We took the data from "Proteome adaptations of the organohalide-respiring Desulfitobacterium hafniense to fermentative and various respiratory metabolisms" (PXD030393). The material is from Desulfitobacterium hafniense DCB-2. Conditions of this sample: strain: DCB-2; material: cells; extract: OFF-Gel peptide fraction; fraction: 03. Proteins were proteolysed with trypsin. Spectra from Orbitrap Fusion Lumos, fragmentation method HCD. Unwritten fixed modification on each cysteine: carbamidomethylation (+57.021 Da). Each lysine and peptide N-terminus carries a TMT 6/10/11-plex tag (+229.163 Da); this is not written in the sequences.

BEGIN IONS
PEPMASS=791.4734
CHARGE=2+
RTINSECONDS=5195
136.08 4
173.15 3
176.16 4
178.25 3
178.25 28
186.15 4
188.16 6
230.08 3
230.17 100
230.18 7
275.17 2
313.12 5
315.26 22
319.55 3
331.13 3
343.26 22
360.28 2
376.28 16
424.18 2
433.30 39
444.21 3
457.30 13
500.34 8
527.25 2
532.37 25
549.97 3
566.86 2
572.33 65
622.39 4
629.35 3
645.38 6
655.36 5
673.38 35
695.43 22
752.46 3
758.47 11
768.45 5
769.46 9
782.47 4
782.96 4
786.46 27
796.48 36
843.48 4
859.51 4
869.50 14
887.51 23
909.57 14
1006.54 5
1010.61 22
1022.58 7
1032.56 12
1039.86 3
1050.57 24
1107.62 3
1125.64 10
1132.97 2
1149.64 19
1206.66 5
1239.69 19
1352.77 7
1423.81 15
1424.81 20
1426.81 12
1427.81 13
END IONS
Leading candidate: INDTITYVGK
Probability: 99%
Calculated monoisotopic mass: 1580.9180 Da
Error: +9.0 ppm
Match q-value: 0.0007
Protein match: Beta-lactamase domain protein (Dhaf_1187, B8G130)
Residues: 5-14
Protein's organism: Desulfitobacterium hafniense
Observed mass: 1580.932 Da
Identified fragments: y1 376.28, y2 433.30, y3 532.37, y4 695.43, y5 796.48, y6 909.57, y7 1010.61, y8 1125.64, y9 1239.69, b1 343.26, b2 457.30, b3 572.33, b4 673.38, b5 786.46, b6 887.51, b7 1050.57, b8 1149.64, b9 1206.66, y8-H2O 1107.62, b4-H2O 655.36, b5-H2O 768.45, b6-H2O 869.50, b7-H2O 1032.56, a1 315.26, a4 645.38, a5 758.47, a6 859.51, a7 1022.58, precursor-H2O^2 782.47, precursor-NH3^2 782.96, internal-ND 230.08, internal-NDT-H2O 313.12, internal-NDT 331.13, internal-NDTI 444.21, imm Y 136.08, intact tag 230.17